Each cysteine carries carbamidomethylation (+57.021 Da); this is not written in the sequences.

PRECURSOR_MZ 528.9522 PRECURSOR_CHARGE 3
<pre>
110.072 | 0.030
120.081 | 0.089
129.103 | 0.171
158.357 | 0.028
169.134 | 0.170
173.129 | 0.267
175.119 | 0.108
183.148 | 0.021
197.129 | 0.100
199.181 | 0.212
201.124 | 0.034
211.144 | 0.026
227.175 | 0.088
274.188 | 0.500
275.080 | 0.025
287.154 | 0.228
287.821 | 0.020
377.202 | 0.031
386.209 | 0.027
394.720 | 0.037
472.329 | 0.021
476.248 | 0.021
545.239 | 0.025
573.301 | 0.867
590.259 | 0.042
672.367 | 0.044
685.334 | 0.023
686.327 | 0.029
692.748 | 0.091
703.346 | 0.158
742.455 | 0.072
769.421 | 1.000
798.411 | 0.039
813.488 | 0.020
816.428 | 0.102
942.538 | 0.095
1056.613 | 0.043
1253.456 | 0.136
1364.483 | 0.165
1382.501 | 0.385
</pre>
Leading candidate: LLTTCNIPVPSDVR (confidence 99%)
Precursor mass error: +0.4 ppm | Intensity explained: 67% | Source protein: Phosphoglycerate kinase (pgk, Q8XD03) | Position in protein: 245-258 | Protein's organism: Escherichia coli | Precursor neutral mass: 1583.835 Da
Peak identities: 169.134 (int. PV-CO), 175.119 (y1), 183.148 (int. IP-CO), 197.129 (int. PV), 199.181 (a2), 211.144 (int. IP), 227.175 (b2), 274.188 (y2), 275.080 (int. CN), 287.154 (y5++), 476.248 (y4), 573.301 (y5), 672.367 (y6), 685.334 (b6-H2O), 703.346 (b6), 769.421 (y7), 798.411 (b7-H2O), 816.428 (b7)

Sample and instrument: Organism of origin: Escherichia coli. Sample details: strain: chi1488 (minicell-producing); material: minicells (cell poles); extract: anti-GFP pull-down of MS2-GFP-bound RNA, on-bead tryptic digest. Proteolytic enzyme: trypsin. Acquisition instrument: Q Exactive Plus. These are deconvoluted peaks, so an ion of higher charge, the precursor included, can appear at its 1+ m/z.